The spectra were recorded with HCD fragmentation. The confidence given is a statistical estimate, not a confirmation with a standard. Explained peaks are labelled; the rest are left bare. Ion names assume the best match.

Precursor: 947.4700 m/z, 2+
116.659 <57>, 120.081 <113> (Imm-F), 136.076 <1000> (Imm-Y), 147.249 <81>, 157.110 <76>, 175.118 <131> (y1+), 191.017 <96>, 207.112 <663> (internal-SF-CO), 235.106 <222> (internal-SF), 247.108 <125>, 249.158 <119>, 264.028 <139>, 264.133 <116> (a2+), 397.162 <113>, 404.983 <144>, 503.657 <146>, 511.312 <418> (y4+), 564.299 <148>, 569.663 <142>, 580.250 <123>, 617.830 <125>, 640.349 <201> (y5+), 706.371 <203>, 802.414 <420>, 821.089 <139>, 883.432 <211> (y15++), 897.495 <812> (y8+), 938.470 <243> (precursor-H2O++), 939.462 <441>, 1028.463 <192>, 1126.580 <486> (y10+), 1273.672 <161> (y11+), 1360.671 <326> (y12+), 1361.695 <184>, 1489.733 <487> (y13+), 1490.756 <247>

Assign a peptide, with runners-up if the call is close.
QYIESFTQGSIEAHKR (very likely)

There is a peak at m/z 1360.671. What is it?
The ion at m/z 1360.671 is y12+, corresponding to the last 12 residues (SFTQGSIEAHKR), charge 1+.

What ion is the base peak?
Assignment for m/z 136.076: Imm-Y, i.e. the immonium ion of tyrosine.

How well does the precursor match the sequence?
m/z calculated: 947.4763. Resulting error: -6.7 ppm.

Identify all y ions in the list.
y1, y4, y5, y8, y10, y11, y12, y13 and y15.